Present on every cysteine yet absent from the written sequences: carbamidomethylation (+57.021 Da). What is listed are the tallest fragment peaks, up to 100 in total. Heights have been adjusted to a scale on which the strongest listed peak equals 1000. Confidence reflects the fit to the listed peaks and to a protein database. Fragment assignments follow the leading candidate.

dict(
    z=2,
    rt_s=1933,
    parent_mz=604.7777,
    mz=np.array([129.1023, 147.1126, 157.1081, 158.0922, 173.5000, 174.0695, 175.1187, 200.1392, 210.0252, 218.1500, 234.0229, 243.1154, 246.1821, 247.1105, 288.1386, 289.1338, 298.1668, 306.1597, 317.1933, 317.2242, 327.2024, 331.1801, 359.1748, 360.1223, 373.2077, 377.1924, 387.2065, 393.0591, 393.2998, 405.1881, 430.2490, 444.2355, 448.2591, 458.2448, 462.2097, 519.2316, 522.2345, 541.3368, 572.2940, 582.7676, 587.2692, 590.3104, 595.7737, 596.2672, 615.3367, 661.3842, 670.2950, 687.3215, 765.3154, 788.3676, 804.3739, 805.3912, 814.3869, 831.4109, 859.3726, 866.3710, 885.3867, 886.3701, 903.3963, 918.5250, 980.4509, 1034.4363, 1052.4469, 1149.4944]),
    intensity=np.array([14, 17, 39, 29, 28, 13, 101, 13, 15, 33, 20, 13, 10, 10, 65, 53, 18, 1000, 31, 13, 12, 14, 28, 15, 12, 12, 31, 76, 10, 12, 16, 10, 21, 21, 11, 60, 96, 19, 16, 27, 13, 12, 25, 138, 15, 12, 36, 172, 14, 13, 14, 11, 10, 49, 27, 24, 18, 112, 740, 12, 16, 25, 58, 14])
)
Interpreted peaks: y1 +R = 175.12 | y2 +M = 306.16 | y4 +TD = 522.23 | y6 +QD = 765.32 | y7 +T = 866.37 | y8 +W = 1052.45 | b3 +RWT = 444.24 | b4 +Q = 572.29 | b5 +D = 687.32 | b6 +T = 788.37 | b7 +D = 903.40 | b8 +M = 1034.44 | y1-H2O = 157.11 | y1-NH3 = 158.09 | y2-NH3 = 289.13 | b5-NH3 = 670.30 | b7-H2O = 885.39 | b7-NH3 = 886.37 | precursor-H2O 2+ = 595.77 | precursor-NH3 2+ = 596.27
Putative peptide: RWTQDTDMR
Conf.: 0.99
Calculated mass: 1207.5404 Da | Bonds covered: 8 of 8 | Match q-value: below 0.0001 | Precursor neutral mass: 1207.541 Da | Order taken from the database: none

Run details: The sample is from Mus musculus. Cells lysed in 4% sodium deoxycholate, reduced with DTT, alkylated with iodoacetamide, trypsin digested overnight, SDC removed by TFA precipitation, desalted on Oasis HLB µElution plate; LC-MS/MS on Orbitrap Fusion Lumos. Protease used: trypsin. How were the spectra acquired? On Orbitrap Fusion Lumos, using HCD.